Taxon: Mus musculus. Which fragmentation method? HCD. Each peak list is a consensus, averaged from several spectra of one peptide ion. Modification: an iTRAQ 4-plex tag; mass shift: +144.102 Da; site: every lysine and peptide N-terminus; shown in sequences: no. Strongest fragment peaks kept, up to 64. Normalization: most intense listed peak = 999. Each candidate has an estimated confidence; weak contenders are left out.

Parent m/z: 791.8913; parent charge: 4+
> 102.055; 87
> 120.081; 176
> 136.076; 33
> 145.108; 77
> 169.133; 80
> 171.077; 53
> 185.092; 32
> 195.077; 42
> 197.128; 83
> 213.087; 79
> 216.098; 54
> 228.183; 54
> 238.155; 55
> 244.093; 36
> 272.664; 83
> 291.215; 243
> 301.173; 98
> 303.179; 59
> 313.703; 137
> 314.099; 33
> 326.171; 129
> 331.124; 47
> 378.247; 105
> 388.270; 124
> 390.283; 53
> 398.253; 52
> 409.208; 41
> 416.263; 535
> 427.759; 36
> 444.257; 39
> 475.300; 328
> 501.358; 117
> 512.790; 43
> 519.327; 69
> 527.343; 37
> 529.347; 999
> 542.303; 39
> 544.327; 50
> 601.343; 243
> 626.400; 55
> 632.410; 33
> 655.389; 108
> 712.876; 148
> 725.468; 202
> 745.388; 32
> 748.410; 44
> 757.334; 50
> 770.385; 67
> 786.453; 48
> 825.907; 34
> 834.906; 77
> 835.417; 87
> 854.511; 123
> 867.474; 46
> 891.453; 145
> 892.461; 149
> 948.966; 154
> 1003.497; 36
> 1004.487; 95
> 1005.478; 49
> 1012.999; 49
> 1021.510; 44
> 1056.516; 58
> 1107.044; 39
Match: ASLLPVETSQDLEDKMEGSFGS[+79.9663]PSK
Reliability: 0.99
Elemental formula: C125[13C]9H219N31[15N]3O49PS
Share of listed intensity explained: 80%
Order taken from the database: A1-S2, T8-S22
Peak annotations: 529.347 [b4] | 416.263 [b3] | 475.300 [y3] | 291.215 [y1] | 601.343 [y5-H3PO4] | 725.468 [b6] | 120.081 [F immonium] | 948.966 [y15-H3PO4^2] | 892.461 [y8-H3PO4] | 712.876 [y11-H3PO4^2] | 891.453 [y14-H3PO4^2] | 326.171 [internal PVE] | 388.270 [a3] | 854.511 [b7] | 501.358 [a4] | 378.247 [y2] | 301.173 [y5-H3PO4^2] | 102.055 [E immonium] | 835.417 [y13-H3PO4^2+i] | 272.664 [y4-H3PO4^2] | 197.128 [internal PV] | 169.133 [internal PV-CO] | 834.906 [y13-H3PO4^2] | 145.108 [tag ion] | 770.385 [y12-H3PO4^2] | 303.179 [b2] | 1056.516 [y17-H3PO4^2] | 238.155 [y3^2] | 626.400 [b5] | 216.098 [internal SQ] | 398.253 [b3-H2O] | 544.327 [y4-H3PO4] | 1012.999 [y16-H3PO4^2] | 331.124 [internal SQD] | 748.410 [y6-H3PO4] | 1021.510 [y9-H3PO4] | 1107.044 [y18-H3PO4^2] | 244.093 [internal QD] | 185.092 [internal PS]